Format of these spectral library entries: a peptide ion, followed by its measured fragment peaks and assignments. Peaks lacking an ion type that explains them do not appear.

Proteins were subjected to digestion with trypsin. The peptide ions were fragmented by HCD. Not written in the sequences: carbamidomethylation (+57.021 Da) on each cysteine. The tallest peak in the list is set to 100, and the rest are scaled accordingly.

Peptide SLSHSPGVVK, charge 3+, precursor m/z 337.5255
110.072 ... 29 imm H
129.103 ... 46 y1-H2O
130.087 ... 22 y1-NH3
147.113 ... 33 y1
173.129 ... 100 y3 2+
246.182 ... 20 y2
254.150 ... 14 int(PGV)
294.120 ... 7 int(SHS-H2O)
312.131 ... 18 int(SHS)
341.182 ... 7 int(SPGV)
362.212 ... 9 y7 2+
396.722 ... 8 y8-H2O 2+
402.273 ... 8 y4
405.728 ... 8 y8 2+
499.325 ... 18 y5
586.357 ... 25 y6
Reliability: 0.99

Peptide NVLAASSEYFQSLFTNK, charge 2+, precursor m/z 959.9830
102.056 ... 9 imm E
120.081 ... 14 imm F
129.103 ... 12 y1-H2O
136.076 ... 37 imm Y
185.128 ... 20 int(LA)
186.124 ... 90 a2
214.119 ... 100 b2
327.203 ... 54 b3
362.204 ... 27 y3
398.241 ... 32 b4
509.271 ... 41 y4
709.387 ... 27 y6
837.450 ... 12 y7
984.511 ... 12 y8
1147.577 ... 15 y9
1276.621 ... 14 y10
1363.653 ... 13 y11
1450.678 ... 28 y12
Reliability: 0.99